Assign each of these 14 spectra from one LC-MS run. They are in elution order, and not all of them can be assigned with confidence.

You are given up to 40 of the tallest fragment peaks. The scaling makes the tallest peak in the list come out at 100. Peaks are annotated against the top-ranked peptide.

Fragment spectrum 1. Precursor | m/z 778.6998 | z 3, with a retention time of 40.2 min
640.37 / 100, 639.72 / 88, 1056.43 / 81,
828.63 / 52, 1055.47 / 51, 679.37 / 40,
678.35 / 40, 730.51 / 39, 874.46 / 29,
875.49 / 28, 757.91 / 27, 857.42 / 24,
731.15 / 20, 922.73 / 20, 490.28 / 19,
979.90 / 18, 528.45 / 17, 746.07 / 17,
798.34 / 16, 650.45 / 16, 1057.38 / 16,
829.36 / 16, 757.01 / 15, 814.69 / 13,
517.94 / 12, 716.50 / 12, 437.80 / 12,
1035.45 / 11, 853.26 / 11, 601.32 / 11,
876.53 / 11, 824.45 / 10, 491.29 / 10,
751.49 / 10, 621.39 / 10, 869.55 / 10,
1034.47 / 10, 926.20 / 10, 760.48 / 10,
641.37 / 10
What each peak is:
y6++: 437.80
y2: 490.28
y7++: 517.94
y3: 621.39
y9++: 639.72
y4: 678.35
b10++: 730.51
b5: 798.34
b12++: 828.63
b13++ or y6-NH3: 857.42
y6: 874.46
b14++: 922.73
b15++: 979.90
y7: 1034.47
b7: 1056.43
b7 isotope: 1057.38
Sequence: [TMT6plex]-HSQTDQ[Deamidated]EPM[Oxidation]C[Carbamidomethyl]PVGMNK[TMT6plex] (prob. 0.50); or [TMT6plex]-HSQ[Deamidated]TDQEPM[Oxidation]C[Carbamidomethyl]PVGMNK[TMT6plex] (prob. 0.15); or [TMT6plex]-HSQTDQ[Deamidated]EP[Oxidation]MC[Carbamidomethyl]PVGMNK[TMT6plex] (prob. 0.15); or none of these (prob. 0.20)
Protein match: Collagen alpha-2(IV) chain (COL4A2, P08572)

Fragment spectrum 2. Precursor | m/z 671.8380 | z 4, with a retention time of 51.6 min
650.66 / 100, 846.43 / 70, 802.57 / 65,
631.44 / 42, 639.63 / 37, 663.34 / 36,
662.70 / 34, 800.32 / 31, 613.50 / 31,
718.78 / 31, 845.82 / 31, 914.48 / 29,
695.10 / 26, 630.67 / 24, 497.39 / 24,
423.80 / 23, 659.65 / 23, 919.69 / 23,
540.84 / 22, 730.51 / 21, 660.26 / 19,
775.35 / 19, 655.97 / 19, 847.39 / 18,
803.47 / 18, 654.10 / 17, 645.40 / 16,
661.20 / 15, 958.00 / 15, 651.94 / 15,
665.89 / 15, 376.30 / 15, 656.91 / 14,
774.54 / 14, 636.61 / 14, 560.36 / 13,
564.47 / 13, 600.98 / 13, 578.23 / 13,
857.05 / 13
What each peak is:
y16+++: 564.47
y17+++: 613.50
b11-H2O++: 639.63
y12++: 695.10
y13++: 730.51
b5: 775.35
y15++: 802.57
y16++: 845.82
b6: 846.43
b6 isotope: 847.39
y17++: 919.69
Sequence: [TMT6plex]-EASEEAFSGSAQPRPPSVVHESR with an M+1 precursor (prob. 0.85); or none of these (prob. 0.15)
Intensity explained: 34%
Protein match: 2-oxoglutarate dehydrogenase-like, mitochondrial (OGDHL, Q9ULD0)

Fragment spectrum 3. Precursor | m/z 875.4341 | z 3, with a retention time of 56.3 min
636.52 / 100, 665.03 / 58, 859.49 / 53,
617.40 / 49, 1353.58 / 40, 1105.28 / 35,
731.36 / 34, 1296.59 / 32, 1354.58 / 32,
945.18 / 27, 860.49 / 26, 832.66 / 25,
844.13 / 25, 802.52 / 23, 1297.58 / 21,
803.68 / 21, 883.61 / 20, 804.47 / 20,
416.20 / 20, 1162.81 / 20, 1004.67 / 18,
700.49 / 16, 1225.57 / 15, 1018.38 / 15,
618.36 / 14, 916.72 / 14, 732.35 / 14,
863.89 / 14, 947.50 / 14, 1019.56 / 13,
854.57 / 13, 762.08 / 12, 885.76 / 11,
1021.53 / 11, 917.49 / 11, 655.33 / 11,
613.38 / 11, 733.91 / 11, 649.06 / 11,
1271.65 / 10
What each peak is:
b2: 416.20
b11++: 613.38
y4: 617.40
y4 isotope: 618.36
y11++: 636.52
b12++: 649.06
a5: 655.33
y12++: 665.03
y13++: 700.49
b14++: 733.91
y6 or y15++: 802.52
b17++: 854.57
y7: 917.49
b20++: 1004.67
b9: 1021.53
y22++: 1105.28
b11: 1225.57
y11: 1271.65
b12: 1296.59
b12 isotope: 1297.58
b13: 1353.58
b13 isotope: 1354.58
Sequence: [TMT6plex]-GEP[Oxidation]GPP[Oxidation]GPAGFAGP[Oxidation]P[Oxidation]GADGQP[Oxidation]GAK[TMT6plex] (prob. 0.30); or none of these (prob. 0.70)

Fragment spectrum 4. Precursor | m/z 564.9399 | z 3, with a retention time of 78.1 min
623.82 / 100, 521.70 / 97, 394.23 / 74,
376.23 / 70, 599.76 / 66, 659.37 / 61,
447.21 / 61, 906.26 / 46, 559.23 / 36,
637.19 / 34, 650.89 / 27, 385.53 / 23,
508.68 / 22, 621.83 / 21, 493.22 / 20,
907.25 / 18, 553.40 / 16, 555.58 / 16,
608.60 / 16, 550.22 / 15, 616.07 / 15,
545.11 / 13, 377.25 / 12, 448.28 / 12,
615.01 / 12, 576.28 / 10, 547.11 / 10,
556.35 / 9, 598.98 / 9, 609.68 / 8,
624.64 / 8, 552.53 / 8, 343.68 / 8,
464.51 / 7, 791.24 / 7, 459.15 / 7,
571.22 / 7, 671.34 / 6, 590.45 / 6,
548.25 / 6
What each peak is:
y1: 376.23
y1 isotope: 377.25
y5++: 394.23
y2: 447.21
y2 isotope: 448.28
b8-H2O++: 493.22
y7++: 508.68
b4-H2O: 545.11
b9-H2O++: 550.22
y3: 576.28
b10++: 623.82
b11++: 659.37
b6: 791.24
b7: 906.26
b7 isotope: 907.25
Sequence: DFYHDLDPNEAK[TMT6plex] (prob. 0.99)
Intensity explained: 53%
Protein match: Heat shock 70 kDa protein 12A (HSPA12A, O43301)

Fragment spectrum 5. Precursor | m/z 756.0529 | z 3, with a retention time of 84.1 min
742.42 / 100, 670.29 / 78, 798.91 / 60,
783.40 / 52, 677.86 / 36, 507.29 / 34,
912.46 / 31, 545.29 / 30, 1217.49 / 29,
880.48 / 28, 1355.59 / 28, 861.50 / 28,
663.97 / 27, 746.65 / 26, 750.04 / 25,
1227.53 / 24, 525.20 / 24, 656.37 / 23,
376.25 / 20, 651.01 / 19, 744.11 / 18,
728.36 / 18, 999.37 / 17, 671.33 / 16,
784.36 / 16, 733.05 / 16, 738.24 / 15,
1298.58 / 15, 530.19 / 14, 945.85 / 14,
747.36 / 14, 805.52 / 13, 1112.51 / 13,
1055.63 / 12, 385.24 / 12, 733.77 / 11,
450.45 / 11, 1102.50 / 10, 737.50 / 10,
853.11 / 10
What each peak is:
y1: 376.25
y2: 507.29
y6++: 525.20
b3: 545.29
y3: 670.29
y3 isotope: 671.33
b11++: 677.86
b12-NH3++ or b12-H2O++: 733.77
b12++: 742.42
parent-H2O+++: 750.04
y4: 783.40
y4 isotope: 784.36
b13++: 798.91
y13++: 861.50
b14++: 880.48
y5: 912.46
b15++: 945.85
b9: 1102.50
b10: 1217.49
Sequence: [TMT6plex]-SLDGASVNEN[Deamidated]HEIYMK[TMT6plex] (prob. 0.90); or [TMT6plex]-SLDGASVN[Deamidated]ENHEIYMK[TMT6plex] (prob. 0.05)
Intensity explained: 64%

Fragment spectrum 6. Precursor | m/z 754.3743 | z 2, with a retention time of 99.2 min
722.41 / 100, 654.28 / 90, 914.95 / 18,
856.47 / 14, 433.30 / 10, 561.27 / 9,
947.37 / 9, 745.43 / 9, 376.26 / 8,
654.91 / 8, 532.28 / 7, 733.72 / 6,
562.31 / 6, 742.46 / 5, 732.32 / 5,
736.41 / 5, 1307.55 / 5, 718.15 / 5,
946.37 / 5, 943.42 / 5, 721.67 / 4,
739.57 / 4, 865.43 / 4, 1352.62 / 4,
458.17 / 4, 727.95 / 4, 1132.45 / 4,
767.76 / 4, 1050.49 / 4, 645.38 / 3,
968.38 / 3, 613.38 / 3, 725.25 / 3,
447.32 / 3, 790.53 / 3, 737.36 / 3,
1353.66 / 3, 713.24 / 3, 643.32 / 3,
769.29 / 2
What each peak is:
y1 or b3: 376.26
y2: 447.32
y4: 561.27
parent-H2O++: 745.43
y7: 946.37
b8: 947.37
Sequence: M[Oxidation]DLEGDRNGGAK[TMT6plex] (prob. 0.45); or none of these (prob. 0.55)

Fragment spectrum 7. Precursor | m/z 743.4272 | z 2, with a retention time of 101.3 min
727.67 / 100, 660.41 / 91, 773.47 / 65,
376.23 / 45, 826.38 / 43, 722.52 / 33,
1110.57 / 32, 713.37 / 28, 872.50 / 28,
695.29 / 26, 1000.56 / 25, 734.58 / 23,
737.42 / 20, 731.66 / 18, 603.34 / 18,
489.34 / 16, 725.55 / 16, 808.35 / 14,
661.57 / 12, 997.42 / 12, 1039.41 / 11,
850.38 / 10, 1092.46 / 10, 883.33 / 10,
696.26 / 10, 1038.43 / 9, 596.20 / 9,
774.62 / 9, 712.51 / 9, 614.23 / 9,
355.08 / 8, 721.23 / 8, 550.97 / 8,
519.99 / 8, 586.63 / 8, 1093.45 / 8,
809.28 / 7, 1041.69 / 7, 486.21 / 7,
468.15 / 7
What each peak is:
b3-H2O: 355.08
y1: 376.23
b4-H2O: 468.15
b4: 486.21
y2: 489.34
b5-H2O: 596.20
y3: 603.34
b5: 614.23
y4: 660.41
y4 isotope: 661.57
b6-H2O: 695.29
b6: 713.37
parent-H2O++: 734.58
y5: 773.47
y5 isotope: 774.62
b7-H2O: 808.35
b7: 826.38
y6: 872.50
b8: 883.33
b9: 997.42
y7: 1000.56
b10-H2O: 1092.46
b10: 1110.57
Sequence: EDQIQVIGNLK[TMT6plex] (prob. 0.99)
Intensity explained: 65%
Protein match: Talin-2 (TLN2, Q9Y4G6)

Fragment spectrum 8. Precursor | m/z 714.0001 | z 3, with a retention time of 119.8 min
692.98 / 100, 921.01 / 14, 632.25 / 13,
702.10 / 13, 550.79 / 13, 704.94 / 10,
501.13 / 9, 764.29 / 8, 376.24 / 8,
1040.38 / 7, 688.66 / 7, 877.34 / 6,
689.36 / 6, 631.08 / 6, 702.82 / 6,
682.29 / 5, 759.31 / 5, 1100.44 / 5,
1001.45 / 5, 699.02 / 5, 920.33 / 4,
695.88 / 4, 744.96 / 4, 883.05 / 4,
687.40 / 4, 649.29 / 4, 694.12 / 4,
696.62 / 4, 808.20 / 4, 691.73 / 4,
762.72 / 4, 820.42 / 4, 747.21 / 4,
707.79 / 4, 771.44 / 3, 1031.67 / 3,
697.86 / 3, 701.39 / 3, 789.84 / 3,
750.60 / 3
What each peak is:
b7++: 501.13
b8++: 550.79
b9++ or y5-NH3: 632.25
y5: 649.29
y6: 764.29
b12++: 789.84
y7: 877.34
y15++: 920.33
b7: 1001.45
y8: 1040.38
b8: 1100.44
Sequence: [TMT6plex]-AWC[Carbamidomethyl]PADAVYLDSEEER (prob. 0.99)
Intensity explained: 24%
Protein match: Protein-glutamine gamma-glutamyltransferase 2 (TGM2, P21980)

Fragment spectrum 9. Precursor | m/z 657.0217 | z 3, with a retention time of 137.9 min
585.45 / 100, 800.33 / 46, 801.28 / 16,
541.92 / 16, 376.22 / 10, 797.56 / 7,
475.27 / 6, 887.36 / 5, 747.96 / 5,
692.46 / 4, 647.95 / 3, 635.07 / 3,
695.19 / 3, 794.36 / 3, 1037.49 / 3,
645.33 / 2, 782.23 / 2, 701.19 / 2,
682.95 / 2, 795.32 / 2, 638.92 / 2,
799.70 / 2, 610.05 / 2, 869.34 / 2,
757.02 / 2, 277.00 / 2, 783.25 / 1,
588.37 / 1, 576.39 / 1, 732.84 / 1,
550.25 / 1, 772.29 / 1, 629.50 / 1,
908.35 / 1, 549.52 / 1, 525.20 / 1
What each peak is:
y1: 376.22
y2: 475.27
y8++: 541.92
y9++: 585.45
y10++: 635.07
y4: 645.33
y11++: 692.46
b6: 701.19
b7-H2O: 782.23
b7-H2O isotope: 783.25
b7: 800.33
b7 isotope: 801.28
b8: 887.36
Sequence: VEEVEDVSPGPWGLVK[TMT6plex] (prob. 0.99)
Intensity explained: 81%
Protein match: Synemin (SYNM, O15061)

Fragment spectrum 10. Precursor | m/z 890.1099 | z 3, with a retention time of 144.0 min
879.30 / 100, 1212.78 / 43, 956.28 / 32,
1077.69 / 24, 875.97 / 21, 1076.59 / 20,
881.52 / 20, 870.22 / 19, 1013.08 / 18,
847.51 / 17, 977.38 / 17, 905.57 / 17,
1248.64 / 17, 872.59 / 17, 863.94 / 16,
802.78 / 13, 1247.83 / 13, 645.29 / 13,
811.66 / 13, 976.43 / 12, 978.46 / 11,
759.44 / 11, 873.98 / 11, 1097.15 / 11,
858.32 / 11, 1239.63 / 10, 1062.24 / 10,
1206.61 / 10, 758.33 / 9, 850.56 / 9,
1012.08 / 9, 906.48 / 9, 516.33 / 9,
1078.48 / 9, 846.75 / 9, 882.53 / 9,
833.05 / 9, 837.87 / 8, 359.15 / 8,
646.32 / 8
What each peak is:
y3: 359.15
y4: 516.33
y5: 645.29
y6: 758.33
b13++: 811.66
b14++ or y15++: 846.75
y7: 905.57
y7 isotope: 906.48
b16++: 956.28
y8: 976.43
b7: 977.38
b7 isotope: 978.46
b8: 1076.59
b21++: 1247.83
Sequence: [TMT6plex]-TTTTNTQVEGDDEAAFLER[Deamidated]LAR (prob. 0.40); or none of these (prob. 0.60)

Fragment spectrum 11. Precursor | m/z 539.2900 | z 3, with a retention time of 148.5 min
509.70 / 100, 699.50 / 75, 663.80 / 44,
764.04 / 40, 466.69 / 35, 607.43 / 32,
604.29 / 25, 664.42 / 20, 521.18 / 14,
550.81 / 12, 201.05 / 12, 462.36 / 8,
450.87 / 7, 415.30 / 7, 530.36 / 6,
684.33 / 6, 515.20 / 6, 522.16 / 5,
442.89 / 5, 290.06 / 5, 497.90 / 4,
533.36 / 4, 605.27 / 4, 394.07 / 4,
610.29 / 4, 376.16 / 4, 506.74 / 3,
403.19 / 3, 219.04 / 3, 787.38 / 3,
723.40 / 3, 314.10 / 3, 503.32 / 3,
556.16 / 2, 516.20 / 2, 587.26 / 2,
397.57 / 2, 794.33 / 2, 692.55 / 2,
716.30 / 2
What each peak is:
y2-H2O: 201.05
y2: 219.04
y3: 290.06
y4: 403.19
b7++: 450.87
b9++: 550.81
y6: 587.26
b4: 604.29
b4 isotope: 605.27
b10++: 607.43
b11++: 663.80
b12++: 699.50
y7: 716.30
b13++: 764.04
y8: 787.38
Sequence: [TMT6plex]-GPGYPQAEALLAEA (prob. 0.90)
Intensity explained: 52%
Protein match: Endophilin-A1 (SH3GL2, Q99962)

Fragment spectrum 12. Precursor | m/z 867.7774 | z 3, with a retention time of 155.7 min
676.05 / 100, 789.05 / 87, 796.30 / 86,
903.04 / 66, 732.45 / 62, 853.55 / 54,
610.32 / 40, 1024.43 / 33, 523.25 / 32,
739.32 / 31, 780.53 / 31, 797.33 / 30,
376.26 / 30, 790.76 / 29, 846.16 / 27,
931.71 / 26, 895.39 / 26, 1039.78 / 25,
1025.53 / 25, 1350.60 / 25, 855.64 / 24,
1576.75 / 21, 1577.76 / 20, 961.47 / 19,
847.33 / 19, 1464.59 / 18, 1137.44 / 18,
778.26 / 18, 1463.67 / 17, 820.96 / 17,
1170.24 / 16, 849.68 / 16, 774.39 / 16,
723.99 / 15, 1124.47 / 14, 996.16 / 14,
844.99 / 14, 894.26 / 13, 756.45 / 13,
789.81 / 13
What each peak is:
y1: 376.26
y2: 523.25
y3: 610.32
b11++: 676.05
b12++: 732.45
y4: 739.32
y5-H2O: 778.26
b13++: 789.05
y5: 796.30
y5 isotope: 797.33
b14++: 853.55
y6: 895.39
b15++: 903.04
b16++: 931.71
b7: 961.47
b17++: 996.16
y7: 1024.43
y7 isotope: 1025.53
b18++: 1039.78
y8 or a9: 1137.44
b11: 1350.60
b12: 1463.67
b12 isotope: 1464.59
b13: 1576.75
b13 isotope: 1577.76
Sequence: [TMT6plex]-ELGEDSTFGNALIEVGESM[Oxidation]K[TMT6plex] with an M+1 precursor (prob. 0.90)
Intensity explained: 77%
Protein match: Endophilin-A3 (SH3GL3, Q99963)

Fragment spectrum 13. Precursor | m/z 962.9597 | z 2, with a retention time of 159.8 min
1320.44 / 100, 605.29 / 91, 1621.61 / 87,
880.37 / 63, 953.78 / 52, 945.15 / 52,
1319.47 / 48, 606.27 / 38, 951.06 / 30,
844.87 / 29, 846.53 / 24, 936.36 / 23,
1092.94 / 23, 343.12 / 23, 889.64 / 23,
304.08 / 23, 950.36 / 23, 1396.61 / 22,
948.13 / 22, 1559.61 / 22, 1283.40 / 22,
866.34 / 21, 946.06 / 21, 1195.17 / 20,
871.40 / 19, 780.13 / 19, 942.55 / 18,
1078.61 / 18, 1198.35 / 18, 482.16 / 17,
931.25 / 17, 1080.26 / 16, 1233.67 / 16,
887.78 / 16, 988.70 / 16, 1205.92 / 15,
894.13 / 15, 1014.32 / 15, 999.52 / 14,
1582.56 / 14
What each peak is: no assignments
Sequence: unassigned

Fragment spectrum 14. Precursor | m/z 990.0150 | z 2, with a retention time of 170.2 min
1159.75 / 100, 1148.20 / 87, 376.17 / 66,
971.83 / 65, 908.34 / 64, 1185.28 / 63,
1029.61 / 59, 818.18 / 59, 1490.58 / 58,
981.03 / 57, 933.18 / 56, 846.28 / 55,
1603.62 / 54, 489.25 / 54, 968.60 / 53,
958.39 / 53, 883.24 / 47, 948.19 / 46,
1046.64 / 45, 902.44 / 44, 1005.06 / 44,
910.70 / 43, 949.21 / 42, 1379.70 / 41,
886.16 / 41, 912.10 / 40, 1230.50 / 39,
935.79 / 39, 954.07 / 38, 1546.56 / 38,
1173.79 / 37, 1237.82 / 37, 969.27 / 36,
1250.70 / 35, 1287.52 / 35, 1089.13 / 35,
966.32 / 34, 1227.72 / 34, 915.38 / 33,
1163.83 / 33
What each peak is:
y1: 376.17
y2: 489.25
b8 or y5: 818.18
y13++: 846.28
b9: 933.18
parent-H2O++: 981.03
y7: 1046.64
b14: 1490.58
b15: 1603.62
Sequence: SAELGC[Carbamidomethyl]TVDEVESLIK[TMT6plex] (prob. 0.55); or none of these (prob. 0.45)

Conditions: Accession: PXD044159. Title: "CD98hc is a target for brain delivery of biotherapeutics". Species of origin: Homo sapiens. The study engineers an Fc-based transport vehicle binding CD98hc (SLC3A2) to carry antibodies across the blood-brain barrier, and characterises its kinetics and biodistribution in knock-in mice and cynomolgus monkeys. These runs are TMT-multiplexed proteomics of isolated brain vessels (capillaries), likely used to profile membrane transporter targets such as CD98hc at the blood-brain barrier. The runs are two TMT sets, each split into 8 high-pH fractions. Protease for the digest: trypsin. These are CID spectra acquired on Orbitrap Fusion. Fragment m/z values are accurate only to about 0.5.